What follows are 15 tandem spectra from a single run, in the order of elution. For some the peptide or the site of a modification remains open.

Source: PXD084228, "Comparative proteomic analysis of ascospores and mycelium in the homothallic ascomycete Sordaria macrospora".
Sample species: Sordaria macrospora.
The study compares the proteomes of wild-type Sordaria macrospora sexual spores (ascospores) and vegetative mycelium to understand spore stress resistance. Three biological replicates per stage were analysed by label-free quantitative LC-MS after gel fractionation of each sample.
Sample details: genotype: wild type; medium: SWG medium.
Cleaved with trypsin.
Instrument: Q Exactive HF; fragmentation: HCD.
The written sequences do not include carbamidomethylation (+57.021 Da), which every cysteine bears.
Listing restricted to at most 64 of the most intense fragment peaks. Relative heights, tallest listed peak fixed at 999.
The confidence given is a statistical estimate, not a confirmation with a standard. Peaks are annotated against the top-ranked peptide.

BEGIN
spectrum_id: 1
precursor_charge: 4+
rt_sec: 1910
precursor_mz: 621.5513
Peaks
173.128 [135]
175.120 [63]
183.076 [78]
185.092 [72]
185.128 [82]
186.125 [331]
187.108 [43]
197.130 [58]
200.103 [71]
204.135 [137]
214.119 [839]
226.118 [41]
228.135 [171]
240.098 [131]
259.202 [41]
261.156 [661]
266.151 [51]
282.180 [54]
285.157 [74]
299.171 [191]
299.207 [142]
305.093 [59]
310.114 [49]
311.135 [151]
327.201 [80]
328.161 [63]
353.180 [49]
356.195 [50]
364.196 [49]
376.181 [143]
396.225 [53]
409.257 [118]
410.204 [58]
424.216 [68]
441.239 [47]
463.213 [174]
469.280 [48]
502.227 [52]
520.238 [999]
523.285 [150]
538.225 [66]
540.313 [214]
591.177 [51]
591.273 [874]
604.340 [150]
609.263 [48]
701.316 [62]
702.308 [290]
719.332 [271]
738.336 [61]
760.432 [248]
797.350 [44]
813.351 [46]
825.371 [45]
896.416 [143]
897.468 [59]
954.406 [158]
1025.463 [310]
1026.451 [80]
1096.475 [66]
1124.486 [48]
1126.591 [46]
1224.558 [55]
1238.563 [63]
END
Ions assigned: 185.128 int AL | 186.125 a3 | 187.108 y2-NH3 | 200.103 int AQ | 204.135 y2 | 214.119 b3 | 228.135 int LN | 261.156 y3 | 285.157 int NVA | 299.171 int ALN | 299.207 a4 | 310.114 int GHD | 327.201 b4 | 328.161 int AQQ | 376.181 y4 | 424.216 b5-NH3 | 441.239 b5 | 463.213 y5 | 502.227 y6-H2O | 520.238 y6 | 523.285 b6-NH3 | 540.313 b6 | 591.273 y7 | 701.316 y8-H2O | 702.308 y8-NH3 | 719.332 y8
Putative peptide: AAALNVASESLGHDVEAQQAGSDGGK at M+1 (prob. 85%)
Theoretical neutral mass: 2481.1732 Da; Organism: Sordaria macrospora

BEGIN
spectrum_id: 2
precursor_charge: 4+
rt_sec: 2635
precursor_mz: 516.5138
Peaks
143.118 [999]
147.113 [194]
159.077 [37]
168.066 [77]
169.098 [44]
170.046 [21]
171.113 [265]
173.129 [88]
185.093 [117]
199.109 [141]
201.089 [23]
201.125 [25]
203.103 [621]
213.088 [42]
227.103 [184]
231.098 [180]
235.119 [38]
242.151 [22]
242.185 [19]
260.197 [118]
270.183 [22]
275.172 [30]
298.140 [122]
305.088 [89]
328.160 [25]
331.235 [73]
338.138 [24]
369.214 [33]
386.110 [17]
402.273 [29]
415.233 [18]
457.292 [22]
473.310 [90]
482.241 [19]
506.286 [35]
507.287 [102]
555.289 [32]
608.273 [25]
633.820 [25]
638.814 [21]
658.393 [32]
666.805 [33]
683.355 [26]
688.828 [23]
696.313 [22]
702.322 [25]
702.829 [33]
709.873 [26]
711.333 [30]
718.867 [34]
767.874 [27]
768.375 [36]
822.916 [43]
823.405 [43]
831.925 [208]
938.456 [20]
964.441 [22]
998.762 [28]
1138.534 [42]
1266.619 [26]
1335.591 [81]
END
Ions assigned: 143.118 a2 | 147.113 y1 | 171.113 b2 | 173.129 int VT-CO | 199.109 int EP-CO | 201.089 int EA | 201.125 int VT | 203.103 int TE-CO | 213.088 int TE-H2O | 227.103 int EP | 231.098 int TE | 242.185 y2-H2O | 260.197 y2 | 298.140 int PEA | 328.160 int ANAA | 331.235 y3 | 402.273 y4 | 473.310 y5 | 633.820 y12²⁺ | 658.393 y7 | 683.355 y13²⁺ | 709.873 y14-H2O²⁺ | 718.867 y14²⁺ | 822.916 y16-H2O²⁺ | 823.405 y16-NH3²⁺ | 831.925 y16²⁺ | 938.456 y9 | 1138.534 y11 | 1266.619 y12
Putative peptide: AVTEPEAVKAELEANAAAIK + a calcium ion in place of two protons (+37.947 Da) (site open) (prob. 90%)
Organism: Sordaria macrospora

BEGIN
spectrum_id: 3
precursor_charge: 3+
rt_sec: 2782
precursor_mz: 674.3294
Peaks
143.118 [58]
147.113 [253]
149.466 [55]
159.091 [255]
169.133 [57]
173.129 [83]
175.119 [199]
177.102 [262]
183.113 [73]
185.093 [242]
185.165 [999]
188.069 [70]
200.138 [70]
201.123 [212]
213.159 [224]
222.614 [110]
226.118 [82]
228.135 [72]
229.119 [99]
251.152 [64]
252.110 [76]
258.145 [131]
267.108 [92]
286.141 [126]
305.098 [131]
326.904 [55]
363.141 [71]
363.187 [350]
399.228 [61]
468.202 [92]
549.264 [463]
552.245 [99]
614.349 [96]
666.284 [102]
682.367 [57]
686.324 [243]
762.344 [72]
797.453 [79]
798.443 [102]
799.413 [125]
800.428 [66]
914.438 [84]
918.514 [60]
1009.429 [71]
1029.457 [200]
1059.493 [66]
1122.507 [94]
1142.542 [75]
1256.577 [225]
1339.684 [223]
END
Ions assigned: 147.113 y1 | 159.091 immonium W | 185.165 a2 | 200.138 int NL-CO | 201.123 int LD-CO | 213.159 b2 | 228.135 int NL | 229.119 int LD | 251.152 int LH | 252.110 int HN | 258.145 y2-H2O | 267.108 int EH | 286.141 int LDG | 363.187 y3 | 549.264 y4 | 686.324 y5 | 799.413 y6 | 914.438 y7 | 1029.457 y8 | 1142.542 y9 | 1256.577 y10
Putative peptide: VLDGIEHNLDDLHWSEK at M+1 (prob. 60%) or VLDGIEHN(deam)LDDLHWSEK (prob. 35%)
The extra dalton could be deamidation or an isotope peak.
Organism: Sordaria macrospora

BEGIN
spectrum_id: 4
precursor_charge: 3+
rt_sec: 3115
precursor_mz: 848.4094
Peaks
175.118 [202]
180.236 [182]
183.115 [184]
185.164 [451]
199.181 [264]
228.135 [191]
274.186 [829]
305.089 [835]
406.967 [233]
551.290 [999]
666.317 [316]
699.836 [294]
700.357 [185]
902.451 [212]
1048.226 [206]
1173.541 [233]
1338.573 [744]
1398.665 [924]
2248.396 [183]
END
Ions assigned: 175.118 y1 | 185.164 a2 | 228.135 int NI | 551.290 y5 | 666.317 y6 | 699.836 y13²⁺ | 902.451 y8 | 1398.665 y13
Putative peptide: VLCDDTNITLPNGEVVHN(deam)GTAFR (prob. 60%)

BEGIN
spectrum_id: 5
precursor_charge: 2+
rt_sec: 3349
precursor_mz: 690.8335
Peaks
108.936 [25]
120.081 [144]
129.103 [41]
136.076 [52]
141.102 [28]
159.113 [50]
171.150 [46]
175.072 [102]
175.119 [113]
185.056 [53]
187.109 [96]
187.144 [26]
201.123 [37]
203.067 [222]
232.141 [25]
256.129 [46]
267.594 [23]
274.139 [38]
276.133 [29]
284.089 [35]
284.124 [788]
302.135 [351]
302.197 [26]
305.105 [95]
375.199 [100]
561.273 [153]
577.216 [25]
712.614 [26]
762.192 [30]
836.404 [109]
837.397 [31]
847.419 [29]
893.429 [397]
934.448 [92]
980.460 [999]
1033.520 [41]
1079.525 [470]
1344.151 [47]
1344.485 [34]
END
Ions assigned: 120.081 immonium F | 159.113 int SV-CO | 175.072 a2 | 175.119 y1 | 185.056 b2-H2O | 187.109 int SV | 203.067 b2 | 274.139 a3 | 276.133 int FQ | 284.124 b3-H2O | 302.135 b3 | 375.199 y3 | 561.273 y4 | 836.404 y6 | 893.429 y7 | 980.460 y8 | 1079.525 y9
Putative peptide: DSVVSGFQWAT(fo)R (prob. 90%)
Theoretical neutral mass: 1379.6470 Da; Organism: Sordaria macrospora

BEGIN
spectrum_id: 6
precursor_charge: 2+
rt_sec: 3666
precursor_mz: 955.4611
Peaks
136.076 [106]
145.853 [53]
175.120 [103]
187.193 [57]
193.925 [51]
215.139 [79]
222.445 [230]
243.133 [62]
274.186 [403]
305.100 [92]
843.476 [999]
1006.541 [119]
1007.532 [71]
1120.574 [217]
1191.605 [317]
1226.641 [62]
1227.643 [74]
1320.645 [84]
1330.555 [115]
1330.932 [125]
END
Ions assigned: 136.076 immonium Y | 175.120 y1 | 274.186 y2 | 843.476 y7 | 1006.541 y8 | 1120.574 y9 | 1191.605 y10 | 1320.645 y11
Putative peptide: LGDDSTEANYPPLFDVR at M+1 (prob. 90%)
Theoretical neutral mass: 1907.8901 Da; Organism: Sordaria macrospora

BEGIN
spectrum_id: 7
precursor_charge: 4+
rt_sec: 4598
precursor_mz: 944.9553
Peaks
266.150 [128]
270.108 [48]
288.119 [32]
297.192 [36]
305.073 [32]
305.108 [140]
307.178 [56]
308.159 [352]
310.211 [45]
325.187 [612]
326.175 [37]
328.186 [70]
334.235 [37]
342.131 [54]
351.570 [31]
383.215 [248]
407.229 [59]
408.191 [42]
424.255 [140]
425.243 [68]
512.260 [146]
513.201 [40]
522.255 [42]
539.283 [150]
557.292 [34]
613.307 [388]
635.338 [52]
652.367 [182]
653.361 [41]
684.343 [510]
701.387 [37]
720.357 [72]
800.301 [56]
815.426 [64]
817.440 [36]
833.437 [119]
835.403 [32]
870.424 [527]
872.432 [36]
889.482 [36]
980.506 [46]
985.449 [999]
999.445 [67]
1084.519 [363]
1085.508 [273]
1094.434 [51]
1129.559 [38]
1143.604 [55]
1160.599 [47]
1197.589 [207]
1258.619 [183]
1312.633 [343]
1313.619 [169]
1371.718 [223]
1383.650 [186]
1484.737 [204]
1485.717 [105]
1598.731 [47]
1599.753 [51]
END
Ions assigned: 270.108 int GPD | 288.119 int N(deam)TA | 297.192 a3 | 307.178 b3-H2O | 308.159 b3-NH3 | 310.211 int PIV | 325.187 b3 | 328.186 int IVD | 342.131 int PDE | 383.215 y3 | 407.229 b4-NH3 | 424.255 b4 | 425.243 int PIVD | 512.260 y4 | 522.255 b5-NH3 | 539.283 b5 | 613.307 y5 | 635.338 b6-NH3 | 652.367 b6 | 684.343 y6 | 701.387 int PIVDLY | 815.426 b7 | 870.424 y7 | 985.449 y8 | 999.445 y18²⁺ | 1084.519 y9 | 1312.633 y11 | 1371.718 b12 | 1599.753 y14
Putative peptide: NPIVDLYGKEEILFM(ox)GPDEN(deam)TADLVDWATEHAR at M+1 (prob. 85%)
Theoretical neutral mass: 3774.7723 Da; Organism: Sordaria macrospora

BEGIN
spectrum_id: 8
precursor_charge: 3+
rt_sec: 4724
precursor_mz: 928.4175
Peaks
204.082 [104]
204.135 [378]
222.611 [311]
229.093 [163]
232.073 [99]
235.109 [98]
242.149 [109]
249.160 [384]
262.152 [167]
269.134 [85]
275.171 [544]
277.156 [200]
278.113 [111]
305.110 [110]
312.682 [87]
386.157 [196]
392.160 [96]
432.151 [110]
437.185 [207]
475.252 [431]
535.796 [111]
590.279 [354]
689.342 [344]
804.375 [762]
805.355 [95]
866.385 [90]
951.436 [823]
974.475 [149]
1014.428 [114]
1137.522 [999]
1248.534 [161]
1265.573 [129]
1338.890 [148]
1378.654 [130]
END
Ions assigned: 204.082 int CA-CO | 204.135 y2 | 232.073 int CA | 242.149 int LQ | 249.160 a2 | 275.171 y3 | 277.156 b2 | 437.185 b3 | 475.252 y5 | 590.279 y6 | 689.342 y7 | 804.375 y8 | 866.385 b8 | 951.436 y9 | 1137.522 y10 | 1248.534 y11-NH3 | 1265.573 y11 | 1378.654 y12
Putative peptide: YLCAGSVDFYN(deam)NLQWFDVDAEAGK (prob. 35%) or YLCAGSVDFYNN(deam)LQWFDVDAEAGK (prob. 30%) or YLCAGSVDFYNNLQWFDVDAEAGK at M+1 (prob. 25%)
The extra dalton could be deamidation or an isotope peak.
Organism: Sordaria macrospora

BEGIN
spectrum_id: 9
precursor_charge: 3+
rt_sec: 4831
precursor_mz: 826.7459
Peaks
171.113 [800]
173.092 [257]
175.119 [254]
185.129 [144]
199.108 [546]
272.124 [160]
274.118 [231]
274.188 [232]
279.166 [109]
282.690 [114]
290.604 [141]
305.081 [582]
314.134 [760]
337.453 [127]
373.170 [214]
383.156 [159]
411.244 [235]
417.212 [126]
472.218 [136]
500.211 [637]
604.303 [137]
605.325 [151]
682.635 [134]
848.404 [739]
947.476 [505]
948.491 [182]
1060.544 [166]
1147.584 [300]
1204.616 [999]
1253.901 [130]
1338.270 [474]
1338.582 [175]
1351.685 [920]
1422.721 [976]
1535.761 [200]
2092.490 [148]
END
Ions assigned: 171.113 a2 | 173.092 int AT | 175.119 y1 | 185.129 int AL | 199.108 b2 | 272.124 int AEA | 274.188 y2 | 314.134 b3 | 373.170 int ATAE | 411.244 y3 | 472.218 a4 | 500.211 b4 | 605.325 y5 | 848.404 y7 | 947.476 y8 | 1060.544 y9 | 1147.584 y10 | 1204.616 y11 | 1351.685 y12 | 1422.721 y13
Putative peptide: (fo)-GIDWATAEALAFGSLVNEGHHVR (prob. 90%)
Theoretical neutral mass: 2477.2088 Da; Organism: Sordaria macrospora

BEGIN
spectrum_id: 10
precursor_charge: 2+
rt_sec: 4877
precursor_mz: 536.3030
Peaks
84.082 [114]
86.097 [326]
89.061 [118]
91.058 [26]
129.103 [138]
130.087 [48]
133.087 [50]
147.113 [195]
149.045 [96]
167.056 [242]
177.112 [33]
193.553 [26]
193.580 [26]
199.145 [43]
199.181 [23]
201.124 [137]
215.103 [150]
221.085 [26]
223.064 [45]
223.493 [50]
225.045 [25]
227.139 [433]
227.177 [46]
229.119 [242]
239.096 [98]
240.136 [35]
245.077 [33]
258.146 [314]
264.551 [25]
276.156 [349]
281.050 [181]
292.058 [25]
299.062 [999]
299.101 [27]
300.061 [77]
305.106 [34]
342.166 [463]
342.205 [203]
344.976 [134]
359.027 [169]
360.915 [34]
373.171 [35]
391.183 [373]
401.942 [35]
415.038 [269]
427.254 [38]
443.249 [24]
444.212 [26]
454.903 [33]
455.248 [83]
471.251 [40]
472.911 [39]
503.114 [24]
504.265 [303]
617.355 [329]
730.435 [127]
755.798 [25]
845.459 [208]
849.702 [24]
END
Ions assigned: 84.082 immonium K-NH3 | 86.097 immonium L/I | 129.103 y1-H2O | 130.087 y1-NH3 | 147.113 y1 | 199.145 a2 | 199.181 int LL-CO | 201.124 int DL-CO | 215.103 int VD | 227.139 b2 | 227.177 int LL | 229.119 int DL | 245.077 int DE | 258.146 y2-H2O | 276.156 y2 | 342.166 b3 | 342.205 int DLL | 373.171 y3-H2O | 391.183 y3 | 427.254 a4 | 455.248 b4 | 504.265 y4 | 617.355 y5 | 730.435 y6 | 845.459 y7
Putative peptide: (fo)-VVDLLLDEK (prob. 90%)
Theoretical neutral mass: 1070.5859 Da; Organism: Sordaria macrospora

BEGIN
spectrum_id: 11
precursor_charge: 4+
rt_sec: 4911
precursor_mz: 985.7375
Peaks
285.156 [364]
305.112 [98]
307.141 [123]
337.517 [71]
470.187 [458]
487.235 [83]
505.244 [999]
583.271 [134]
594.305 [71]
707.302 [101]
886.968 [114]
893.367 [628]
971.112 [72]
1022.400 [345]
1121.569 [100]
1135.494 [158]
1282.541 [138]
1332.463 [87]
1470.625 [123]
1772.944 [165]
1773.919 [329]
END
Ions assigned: 285.156 b3 | 307.141 y2 | 470.187 int PDAAD | 487.235 y4-H2O | 505.244 y4 | 583.271 int PDAADL | 707.302 y6 | 886.968 b17²⁺ | 893.367 y8 | 1022.400 y9 | 1121.569 b22²⁺ | 1135.494 y10 | 1282.541 y11 | 1470.625 y13 | 1772.944 b17
Putative peptide: NAVFAVASIHQHSPSLIPDAADLISTFLEGESDPTCK at M+2 (prob. 85%)
Theoretical neutral mass: 3936.9204 Da; Organism: Sordaria macrospora

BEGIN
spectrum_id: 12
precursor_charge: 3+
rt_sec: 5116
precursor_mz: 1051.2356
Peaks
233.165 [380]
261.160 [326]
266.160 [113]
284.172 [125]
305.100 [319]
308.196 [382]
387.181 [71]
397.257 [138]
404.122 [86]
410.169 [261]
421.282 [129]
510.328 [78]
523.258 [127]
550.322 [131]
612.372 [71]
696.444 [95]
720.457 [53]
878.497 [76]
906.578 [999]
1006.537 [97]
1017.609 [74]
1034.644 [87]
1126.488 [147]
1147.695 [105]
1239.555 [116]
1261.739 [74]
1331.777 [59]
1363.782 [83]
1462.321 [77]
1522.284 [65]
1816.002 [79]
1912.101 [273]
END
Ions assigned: 233.165 a2 | 261.160 b2 | 266.160 y2-H2O | 284.172 y2 | 308.196 int LPP | 397.257 y3 | 404.122 int CQD | 410.169 int FFD | 421.282 int LPPI | 510.328 int PITVV | 523.258 b4 | 550.322 int PPIIE | 696.444 y6 | 906.578 y8 | 1017.609 y9-NH3 | 1034.644 y9 | 1126.488 b9 | 1239.555 b10 | 1261.739 y11 | 1912.101 y17
Putative peptide: IFFDLSCQDLPPIIETNLQPITVVLHK at M+1 (prob. 65%) or IFFDLSCQDLPPIIETN(deam)LQPITVVLHK (prob. 20%)
The extra dalton could be deamidation or an isotope peak.
Organism: Sordaria macrospora

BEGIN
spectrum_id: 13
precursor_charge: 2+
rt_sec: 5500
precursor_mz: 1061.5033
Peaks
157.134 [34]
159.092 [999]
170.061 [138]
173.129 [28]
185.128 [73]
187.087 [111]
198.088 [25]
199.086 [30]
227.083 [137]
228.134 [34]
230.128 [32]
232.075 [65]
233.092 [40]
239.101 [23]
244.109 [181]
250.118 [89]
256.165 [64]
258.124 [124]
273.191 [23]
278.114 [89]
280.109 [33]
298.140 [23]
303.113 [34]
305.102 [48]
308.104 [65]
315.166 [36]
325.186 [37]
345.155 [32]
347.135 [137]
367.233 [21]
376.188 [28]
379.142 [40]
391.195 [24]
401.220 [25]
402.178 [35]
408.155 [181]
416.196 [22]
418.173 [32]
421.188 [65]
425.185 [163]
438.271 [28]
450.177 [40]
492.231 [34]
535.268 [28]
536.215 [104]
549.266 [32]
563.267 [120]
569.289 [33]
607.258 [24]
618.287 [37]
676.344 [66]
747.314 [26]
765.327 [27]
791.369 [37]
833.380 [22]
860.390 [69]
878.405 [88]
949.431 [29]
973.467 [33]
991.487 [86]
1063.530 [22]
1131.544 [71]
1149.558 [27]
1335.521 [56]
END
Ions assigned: 157.134 a2 | 159.092 immonium W | 185.128 b2 | 228.134 int LN | 230.128 int AW-CO | 232.075 int AC | 239.101 y2 | 244.109 int WG | 250.118 int NY-CO | 256.165 b3 | 258.124 int AW | 278.114 int NY | 280.109 int CF-CO | 303.113 int AAC | 308.104 int CF | 315.166 int SLN | 345.155 int SAW | 376.188 int FLD | 379.142 int ACF | 391.195 int LNY | 402.178 int SAWG | 416.196 b4 | 421.188 int CFL | 425.185 y3 | 450.177 int AACF | 535.268 a5 | 536.215 int CFLD | 563.267 b5 | 676.344 b6 | 791.369 b7 | 860.390 b8-H2O | 878.405 b8 | 973.467 b9-H2O | 991.487 b9 | 1131.544 b11-H2O | 1149.558 b11
Putative peptide: LAACFLDSLASLNYSAWGY (prob. 99%)
Theoretical neutral mass: 2120.9877 Da; Organism: Sordaria macrospora

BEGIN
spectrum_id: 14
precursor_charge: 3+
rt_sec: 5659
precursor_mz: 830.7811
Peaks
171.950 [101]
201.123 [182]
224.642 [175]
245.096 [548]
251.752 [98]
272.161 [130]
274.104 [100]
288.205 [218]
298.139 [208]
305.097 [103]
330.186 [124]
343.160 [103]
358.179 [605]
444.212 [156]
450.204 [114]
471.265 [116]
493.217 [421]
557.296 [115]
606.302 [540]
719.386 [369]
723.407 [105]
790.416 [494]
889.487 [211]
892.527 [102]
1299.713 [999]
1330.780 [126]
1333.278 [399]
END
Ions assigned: 201.123 int TV | 245.096 int PM(ox) | 272.161 int TVA | 274.104 b3 | 298.139 int PEA | 358.179 int LPM(ox) | 444.212 b5 | 471.265 int LPM(ox)I | 493.217 y4 | 557.296 b6 | 606.302 y5 | 719.386 y6 | 790.416 y7 | 889.487 y8 | 1299.713 y12
Putative peptide: GDTVAIYLPM(ox)IPEAIVALLACSR at M+1 (prob. 90%)
Theoretical neutral mass: 2488.3070 Da; Organism: Sordaria macrospora

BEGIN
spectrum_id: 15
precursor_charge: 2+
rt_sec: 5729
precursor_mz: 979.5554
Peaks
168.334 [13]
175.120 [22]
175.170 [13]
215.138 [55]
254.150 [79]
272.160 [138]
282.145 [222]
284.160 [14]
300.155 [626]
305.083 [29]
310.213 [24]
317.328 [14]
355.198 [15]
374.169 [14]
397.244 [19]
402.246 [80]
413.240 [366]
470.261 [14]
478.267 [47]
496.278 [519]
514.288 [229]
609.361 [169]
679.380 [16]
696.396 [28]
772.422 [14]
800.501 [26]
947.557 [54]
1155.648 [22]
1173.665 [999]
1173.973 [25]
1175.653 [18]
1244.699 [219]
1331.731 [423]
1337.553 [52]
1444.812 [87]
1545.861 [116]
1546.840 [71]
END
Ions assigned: 175.120 y1 | 215.138 int LT | 272.160 a3 | 282.145 b3-H2O | 300.155 b3 | 374.169 int PEF | 402.246 y4 | 413.240 b4 | 496.278 b5-H2O | 514.288 b5 | 609.361 b6-H2O | 696.396 b7-H2O | 800.501 y8 | 1155.648 y11-H2O | 1173.665 y11 | 1244.699 y12 | 1331.731 y13 | 1444.812 y14 | 1545.861 y15
Putative peptide: (fo)-ASLLTLSAPEFTALIGGLR (prob. 85%)
Theoretical neutral mass: 1957.0884 Da; Organism: Sordaria macrospora